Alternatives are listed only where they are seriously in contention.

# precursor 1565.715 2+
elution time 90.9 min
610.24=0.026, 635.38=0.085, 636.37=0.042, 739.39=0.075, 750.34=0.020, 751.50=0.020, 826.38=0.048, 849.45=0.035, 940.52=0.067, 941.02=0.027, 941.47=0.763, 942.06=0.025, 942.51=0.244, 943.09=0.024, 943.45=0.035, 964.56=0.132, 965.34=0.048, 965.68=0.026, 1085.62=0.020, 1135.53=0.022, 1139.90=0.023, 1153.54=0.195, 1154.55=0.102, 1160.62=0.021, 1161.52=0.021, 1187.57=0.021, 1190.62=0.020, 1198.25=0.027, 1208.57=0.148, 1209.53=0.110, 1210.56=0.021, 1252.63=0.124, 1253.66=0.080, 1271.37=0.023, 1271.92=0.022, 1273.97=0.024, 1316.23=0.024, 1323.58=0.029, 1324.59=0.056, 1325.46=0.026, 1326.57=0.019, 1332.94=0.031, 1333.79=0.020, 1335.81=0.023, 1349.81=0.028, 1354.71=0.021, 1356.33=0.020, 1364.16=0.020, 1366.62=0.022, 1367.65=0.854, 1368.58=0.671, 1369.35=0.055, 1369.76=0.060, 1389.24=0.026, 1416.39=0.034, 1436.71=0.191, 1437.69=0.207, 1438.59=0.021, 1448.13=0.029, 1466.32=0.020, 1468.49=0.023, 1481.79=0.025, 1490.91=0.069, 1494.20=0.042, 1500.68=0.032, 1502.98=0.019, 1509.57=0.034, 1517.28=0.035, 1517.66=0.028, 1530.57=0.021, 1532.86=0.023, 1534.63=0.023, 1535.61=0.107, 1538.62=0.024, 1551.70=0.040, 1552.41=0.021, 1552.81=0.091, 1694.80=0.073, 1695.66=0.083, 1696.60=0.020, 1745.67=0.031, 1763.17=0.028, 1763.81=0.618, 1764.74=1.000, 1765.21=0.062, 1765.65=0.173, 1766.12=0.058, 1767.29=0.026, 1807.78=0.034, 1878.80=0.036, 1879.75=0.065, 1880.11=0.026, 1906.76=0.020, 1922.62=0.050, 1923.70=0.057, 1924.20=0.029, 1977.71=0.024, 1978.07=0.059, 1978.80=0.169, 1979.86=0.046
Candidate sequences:
  (+304.21)-SFAESDPDVDPDDLDEDDVDFIISR | 0.99
Mods: a TMTpro tag on the N-terminus
Formula: C128[13C]7H201N29[15N]2O54
Matched intensity: 55%
Bonds covered: 13 of 24
Source protein: Non-ribosomal peptide synthetase (KY5_0910, A0A291Q341)
Species: Streptomyces formicae
Neutral mass: 3129.415 Da
Order not shown by the fragments: S1-E4, P7-D8, P11-D13, E16-D17, F21-R25
Fragment assignments: 635.38 (y5); 750.34 (y6); 849.45 (y7); 964.56 (y8); 1208.57 (y10); 1323.58 (y11); 1436.71 (y12); 1763.81 (y15); 1878.80 (y16); 739.39 (b4); 826.38 (b5); 941.47 (b6); 1153.54 (b8); 1252.63 (b9); 1367.65 (b10); 1694.80 (b13); 1807.78 (b14); 1190.62 (y10-H2O); 1534.63 (y13-NH3); 1135.53 (b8-H2O); 636.37 (y5 isotope); 1154.55 (b8 isotope); 1209.53 (y10 isotope); 1253.66 (b9 isotope); 1368.58 (b10 isotope); 1437.69 (y12 isotope); 1695.66 (b13 isotope)

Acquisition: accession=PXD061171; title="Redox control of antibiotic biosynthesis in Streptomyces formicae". Sample from Streptomyces formicae. The digestion used trypsin. Acquired on Orbitrap Eclipse with CID. MS2 resolution: low (0.5 m/z tolerance).